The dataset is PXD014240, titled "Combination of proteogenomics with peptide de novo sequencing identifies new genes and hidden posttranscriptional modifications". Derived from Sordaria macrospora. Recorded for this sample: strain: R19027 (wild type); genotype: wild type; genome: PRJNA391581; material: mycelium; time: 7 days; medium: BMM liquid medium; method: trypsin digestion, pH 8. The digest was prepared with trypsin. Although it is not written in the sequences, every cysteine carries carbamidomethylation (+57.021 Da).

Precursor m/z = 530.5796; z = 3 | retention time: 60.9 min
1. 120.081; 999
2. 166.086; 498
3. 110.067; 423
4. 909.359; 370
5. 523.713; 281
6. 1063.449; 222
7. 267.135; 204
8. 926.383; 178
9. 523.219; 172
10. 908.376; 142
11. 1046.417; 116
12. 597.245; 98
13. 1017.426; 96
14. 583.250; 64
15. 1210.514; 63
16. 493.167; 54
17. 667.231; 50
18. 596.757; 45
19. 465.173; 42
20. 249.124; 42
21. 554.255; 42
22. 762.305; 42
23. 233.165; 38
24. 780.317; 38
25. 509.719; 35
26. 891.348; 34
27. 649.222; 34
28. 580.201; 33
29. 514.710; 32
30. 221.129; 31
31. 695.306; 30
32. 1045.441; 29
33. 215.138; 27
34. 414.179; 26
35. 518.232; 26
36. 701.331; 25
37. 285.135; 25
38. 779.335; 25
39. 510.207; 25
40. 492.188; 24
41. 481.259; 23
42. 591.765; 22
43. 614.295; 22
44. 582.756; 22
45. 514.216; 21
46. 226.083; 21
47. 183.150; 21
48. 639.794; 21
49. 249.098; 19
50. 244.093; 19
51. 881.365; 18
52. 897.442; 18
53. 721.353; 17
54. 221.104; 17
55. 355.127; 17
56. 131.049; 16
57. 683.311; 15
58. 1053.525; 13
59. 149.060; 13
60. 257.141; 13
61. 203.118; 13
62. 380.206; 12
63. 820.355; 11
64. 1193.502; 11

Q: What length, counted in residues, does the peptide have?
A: It has 13 residues.

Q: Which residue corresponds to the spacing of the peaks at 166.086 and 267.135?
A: The gap amounts to 101.049; the matching residue is threonine (T) at residue mass 101.048.

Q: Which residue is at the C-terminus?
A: It is phenylalanine (F).

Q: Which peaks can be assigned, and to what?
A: 120.081 (immonium F); 166.086 (y1); 909.359 (b8-NH3); 523.713 (b9-NH3^2); 1063.449 (b9); 267.135 (y2); 926.383 (b8); 523.219 (b9-H2O^2); 908.376 (b8-H2O); 1046.417 (b9-NH3); 597.245 (b10-NH3^2); 1210.514 (b10); 493.167 (b4-NH3); 667.231 (b6-NH3); 596.757 (b10-H2O^2); 249.124 (y2-H2O); 780.317 (b7-NH3); 580.201 (b5-NH3); 1045.441 (b9-H2O); 215.138 (int. IT); 414.179 (int. EHF); 285.135 (int. HF); 779.335 (b7-H2O); 492.188 (b4-H2O); 226.083 (b2-H2O); 244.093 (b2); 355.127 (b3-H2O); 257.141 (int. HF-CO); 1193.502 (b10-NH3)

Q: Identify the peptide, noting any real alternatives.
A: QDEHSSLEHFITF
Reliability: near certain, 99%
Alternative assignments: none found

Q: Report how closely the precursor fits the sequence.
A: The mass error is +0.7 ppm, as the calculated m/z is 530.5792.

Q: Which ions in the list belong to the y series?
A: y1 and y2.